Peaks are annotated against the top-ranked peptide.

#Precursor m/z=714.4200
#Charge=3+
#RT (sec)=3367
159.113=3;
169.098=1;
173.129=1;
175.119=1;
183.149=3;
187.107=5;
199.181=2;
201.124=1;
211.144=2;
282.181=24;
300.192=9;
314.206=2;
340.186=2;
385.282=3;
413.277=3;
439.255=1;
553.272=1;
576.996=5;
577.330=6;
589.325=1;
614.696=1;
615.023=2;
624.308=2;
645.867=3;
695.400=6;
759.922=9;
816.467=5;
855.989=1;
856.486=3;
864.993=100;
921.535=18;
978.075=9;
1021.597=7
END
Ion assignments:
175.12: y1
553.27: y5
624.31: y6
589.33: y11++
645.87: y12++
695.40: y13++
759.92: y14++
816.47: y15++
864.99: y16++
921.54: y17++
978.08: y18++
1021.60: y19++
187.11: b2
300.19: b3
413.28: b4
855.99: y16-H2O++
856.49: y16-NH3++
169.10: b2-H2O
282.18: b3-H2O
159.11: a2
385.28: a4
173.13: SI-CO internal
183.15: LP-CO internal
201.12: SI internal
211.14: LP internal
314.21: SIL internal
340.19: PLE internal
439.26: PLEV internal
Leading candidate: VSILPLEVIVRNIAAGSFSR 0.99
Molecular formula: C97H165N27O27 | Calculated mass: 2140.2368 Da | Precursor mass error: +0.6 ppm | Explained intensity: 93% | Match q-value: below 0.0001 | Protein match: Phosphoribosylaminoimidazole-succinocarboxamide synthase (purC, B2UP00) | Location: 81-100 | Taxon: Akkermansia muciniphila | Residues the ladder does not order: V10-A14, G16-S19

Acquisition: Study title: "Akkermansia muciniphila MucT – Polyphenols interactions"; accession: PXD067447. Organism of origin: Akkermansia muciniphila ATCC BAA-835. Experimental condition: strain: MucT (ATCC BAA-835); material: cells; medium: basal medium; treatment: vehicle control; time: 21 h. Cleaved with trypsin. Peptides were fragmented with HCD and the spectra were recorded on Orbitrap Exploris 480.